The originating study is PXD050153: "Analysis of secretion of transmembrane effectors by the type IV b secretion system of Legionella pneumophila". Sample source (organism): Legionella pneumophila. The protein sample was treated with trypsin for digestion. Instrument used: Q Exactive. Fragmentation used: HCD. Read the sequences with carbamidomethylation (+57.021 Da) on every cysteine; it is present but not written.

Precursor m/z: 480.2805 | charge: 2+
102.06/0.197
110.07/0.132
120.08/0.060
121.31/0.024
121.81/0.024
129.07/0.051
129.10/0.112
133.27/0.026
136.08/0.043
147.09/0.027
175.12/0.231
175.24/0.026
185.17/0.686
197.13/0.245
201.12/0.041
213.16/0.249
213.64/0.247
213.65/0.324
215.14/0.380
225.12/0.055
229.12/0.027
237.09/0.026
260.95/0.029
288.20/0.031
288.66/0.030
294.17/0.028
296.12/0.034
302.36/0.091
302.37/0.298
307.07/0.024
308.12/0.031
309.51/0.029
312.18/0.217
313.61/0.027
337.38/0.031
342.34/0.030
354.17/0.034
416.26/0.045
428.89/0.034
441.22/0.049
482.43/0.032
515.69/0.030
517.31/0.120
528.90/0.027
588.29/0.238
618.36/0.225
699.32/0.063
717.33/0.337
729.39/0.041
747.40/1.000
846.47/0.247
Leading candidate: IVETTQLR
Match probability: 99%
Modifications: none | Molecular formula: C41H74N12O14 | Calculated mass: 958.5447 Da | Mass error: +1.8 ppm | Share of listed intensity explained: 47% | Bond coverage: 7 of 7 | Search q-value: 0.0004
Peak identities:
y6: 747.40
a2: 185.17
b2: 213.16
y7: 846.47
y1: 175.12
y5: 618.36
Imm-E: 102.06
y4: 517.31
y3: 416.26
internal VE-CO: 201.12
y6-H2O: 729.39
y2: 288.20
internal VE: 229.12